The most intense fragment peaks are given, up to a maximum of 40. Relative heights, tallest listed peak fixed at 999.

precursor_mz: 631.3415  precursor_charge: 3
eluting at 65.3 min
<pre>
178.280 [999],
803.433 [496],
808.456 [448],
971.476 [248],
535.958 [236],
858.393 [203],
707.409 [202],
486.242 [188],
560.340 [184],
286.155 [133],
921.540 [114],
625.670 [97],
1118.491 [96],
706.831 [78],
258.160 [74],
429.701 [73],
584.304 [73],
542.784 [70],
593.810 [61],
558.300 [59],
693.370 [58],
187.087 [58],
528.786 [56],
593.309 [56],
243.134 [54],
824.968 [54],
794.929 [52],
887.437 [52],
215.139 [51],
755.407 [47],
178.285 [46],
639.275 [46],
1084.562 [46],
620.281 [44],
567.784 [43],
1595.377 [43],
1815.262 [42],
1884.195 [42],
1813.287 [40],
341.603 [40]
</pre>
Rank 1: YGAMHVAQIITFGTLAAK
Chance of being right: 0.90
Mods: none
Formula: C87H138N22O23S
Error: +0.0 ppm
Share of listed intensity explained: 40%
Protein's organism: Bacillus subtilis
Precursor neutral mass: 1891.003 Da
Residues the ladder does not order: Y1-Q8, G13-K18
Labelled peaks:
| m/z | ion |
|---|---|
| 560.340 | y6 |
| 707.409 | y7 |
| 808.456 | y8 |
| 921.540 | y9 |
| 858.393 | b8 |
| 429.701 | b8++ |
| 971.476 | b9 |
| 486.242 | b9++ |
| 1084.562 | b10 |
| 542.784 | b10++ |
| 593.309 | b11++ |
| 584.304 | b11-H2O++ |
| 625.670 | parent-NH3+++ |
| 593.810 | b11++ isotope |

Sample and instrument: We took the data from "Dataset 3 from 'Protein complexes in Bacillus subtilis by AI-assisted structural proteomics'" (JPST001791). Taxonomy: Bacillus subtilis subsp. subtilis str. 168. Experimental condition: strain: 168; material: cells, soluble proteome; treatment: in-cell crosslinking with DSSO; extract: crosslinked peptides enriched by cation exchange and size exclusion chromatography. Peptides were generated by digestion with trypsin. The measurements were made on Orbitrap Fusion Lumos.